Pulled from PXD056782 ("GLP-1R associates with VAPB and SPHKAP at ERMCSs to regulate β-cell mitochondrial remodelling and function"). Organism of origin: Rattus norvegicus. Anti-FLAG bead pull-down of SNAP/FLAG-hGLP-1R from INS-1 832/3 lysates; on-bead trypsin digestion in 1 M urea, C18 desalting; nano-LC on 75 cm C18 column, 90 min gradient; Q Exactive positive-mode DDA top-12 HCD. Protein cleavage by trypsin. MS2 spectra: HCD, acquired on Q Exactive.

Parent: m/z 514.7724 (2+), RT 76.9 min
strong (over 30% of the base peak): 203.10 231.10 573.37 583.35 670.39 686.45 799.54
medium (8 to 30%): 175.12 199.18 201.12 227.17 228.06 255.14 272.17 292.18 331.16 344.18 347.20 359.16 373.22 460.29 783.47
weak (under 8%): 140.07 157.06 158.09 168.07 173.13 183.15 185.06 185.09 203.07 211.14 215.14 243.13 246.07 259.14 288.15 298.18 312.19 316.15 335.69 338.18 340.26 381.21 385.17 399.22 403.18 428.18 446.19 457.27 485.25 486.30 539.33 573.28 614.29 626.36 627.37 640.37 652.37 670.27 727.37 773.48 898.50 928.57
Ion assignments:
158.09	y1-NH3
173.13	int. IS-CO
175.12	y1
183.15	int. PL-CO
185.09	int. SP
201.12	int. IS
211.14	int. PL
215.14	int. LT
228.06	b2-H2O
246.07	b2
255.14	y2-NH3
272.17	y2
292.18	y5(2+)
298.18	int. ISP
312.19	int. PLT
316.15	int. DIS
331.16	a3
335.69	y6(2+)
359.16	b3
373.22	y3
399.22	int. SPLT
428.18	b4-H2O
446.19	b4
486.30	y4
583.35	y5
652.37	y6-H2O
670.39	y6
783.47	y7
898.50	y8
Peptide call: (carb)-SDISPLTPR
Assignment confidence: strong
Alternative assignments: nothing close
Monoisotopic mass: 1027.5298 Da | Intensity explained: 47% | Taxon: Rattus norvegicus | Measured neutral mass: 1027.530 Da | Order taken from the database: none